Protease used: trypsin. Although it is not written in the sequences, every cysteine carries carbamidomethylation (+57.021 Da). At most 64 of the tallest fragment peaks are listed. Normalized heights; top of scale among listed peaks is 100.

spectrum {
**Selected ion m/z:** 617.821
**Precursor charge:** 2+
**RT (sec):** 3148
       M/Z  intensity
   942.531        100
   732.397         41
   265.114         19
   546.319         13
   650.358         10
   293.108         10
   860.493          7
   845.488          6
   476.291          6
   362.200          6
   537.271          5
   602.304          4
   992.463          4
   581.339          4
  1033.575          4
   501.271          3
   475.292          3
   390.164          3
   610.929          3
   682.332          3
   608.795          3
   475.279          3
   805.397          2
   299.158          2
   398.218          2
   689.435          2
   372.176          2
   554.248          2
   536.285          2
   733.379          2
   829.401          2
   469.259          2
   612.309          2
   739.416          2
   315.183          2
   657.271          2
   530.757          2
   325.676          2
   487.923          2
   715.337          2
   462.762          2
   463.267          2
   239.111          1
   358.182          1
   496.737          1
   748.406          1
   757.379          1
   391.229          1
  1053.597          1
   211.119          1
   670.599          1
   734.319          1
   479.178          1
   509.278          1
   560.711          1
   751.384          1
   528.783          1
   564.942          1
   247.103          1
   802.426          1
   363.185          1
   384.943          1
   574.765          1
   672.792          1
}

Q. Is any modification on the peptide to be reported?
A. No, there is none to report.

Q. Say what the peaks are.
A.
942.531	y9+
732.397	y7+
265.114	a2+
546.319	y6+
293.108	b2+
845.488	y8+
362.200	y4+
581.339	internal PIWAI
475.292	y5+
390.164	b3+
536.285	y10++
462.762	y9-H2O++
463.267	y9-NH3++

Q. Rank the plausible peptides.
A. YEPIWAIGTGK [very strong]

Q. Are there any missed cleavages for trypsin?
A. The peptide contains none.

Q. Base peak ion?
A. m/z 942.531 represents y9+, namely the last 9 residues (PIWAIGTGK), charge 1+.

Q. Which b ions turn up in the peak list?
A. b2 and b3.